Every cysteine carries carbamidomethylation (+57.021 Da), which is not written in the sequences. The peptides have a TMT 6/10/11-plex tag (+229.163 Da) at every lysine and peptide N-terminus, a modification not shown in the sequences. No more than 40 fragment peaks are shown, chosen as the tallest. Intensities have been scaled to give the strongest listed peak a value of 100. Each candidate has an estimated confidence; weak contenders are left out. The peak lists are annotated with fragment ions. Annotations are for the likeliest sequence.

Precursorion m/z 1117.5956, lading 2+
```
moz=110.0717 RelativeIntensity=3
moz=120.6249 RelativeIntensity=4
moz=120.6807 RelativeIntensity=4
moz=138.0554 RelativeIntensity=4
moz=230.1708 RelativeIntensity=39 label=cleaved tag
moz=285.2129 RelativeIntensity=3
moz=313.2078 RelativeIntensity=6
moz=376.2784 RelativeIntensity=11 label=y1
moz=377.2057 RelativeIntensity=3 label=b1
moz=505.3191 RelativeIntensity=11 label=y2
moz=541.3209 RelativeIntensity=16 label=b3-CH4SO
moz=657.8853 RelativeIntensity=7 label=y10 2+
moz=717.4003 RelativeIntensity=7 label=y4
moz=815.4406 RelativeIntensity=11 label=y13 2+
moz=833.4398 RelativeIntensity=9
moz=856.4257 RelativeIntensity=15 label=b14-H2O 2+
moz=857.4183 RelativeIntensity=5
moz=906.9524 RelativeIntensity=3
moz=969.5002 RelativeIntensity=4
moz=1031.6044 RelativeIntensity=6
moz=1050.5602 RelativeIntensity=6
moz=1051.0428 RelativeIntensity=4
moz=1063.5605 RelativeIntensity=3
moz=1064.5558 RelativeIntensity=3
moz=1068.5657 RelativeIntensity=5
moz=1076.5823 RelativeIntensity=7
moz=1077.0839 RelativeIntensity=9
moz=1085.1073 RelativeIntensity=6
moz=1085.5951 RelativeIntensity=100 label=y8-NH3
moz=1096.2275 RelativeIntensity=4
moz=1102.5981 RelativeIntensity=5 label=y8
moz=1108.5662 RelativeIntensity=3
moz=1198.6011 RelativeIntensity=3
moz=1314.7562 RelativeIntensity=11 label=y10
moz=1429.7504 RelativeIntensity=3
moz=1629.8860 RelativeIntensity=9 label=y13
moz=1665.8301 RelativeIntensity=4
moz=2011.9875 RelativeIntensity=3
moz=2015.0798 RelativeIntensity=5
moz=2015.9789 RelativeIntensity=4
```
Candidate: M[Oxidation]LDAEDIVGTARPDEK [0.90]
Formula: C89[13C]8H162N22[15N]2O33S
Intensity explained: 66%
Backbone bonds with an ion: 7 of 15
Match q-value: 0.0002
Protein match: Alpha-actinin-1 (ACTN1, P12814)
Residues: 221-236
Neutral mass: 2233.177 Da
Residues the ladder does not order: L2-D3, A4-D6, I7-V8, G9-R12, P13-D14

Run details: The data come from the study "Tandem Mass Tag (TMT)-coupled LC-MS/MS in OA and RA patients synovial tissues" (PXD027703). Sample source (organism): Homo sapiens. Protein digestion was performed with trypsin. Note that the data were acquired on Q Exactive with HCD fragmentation.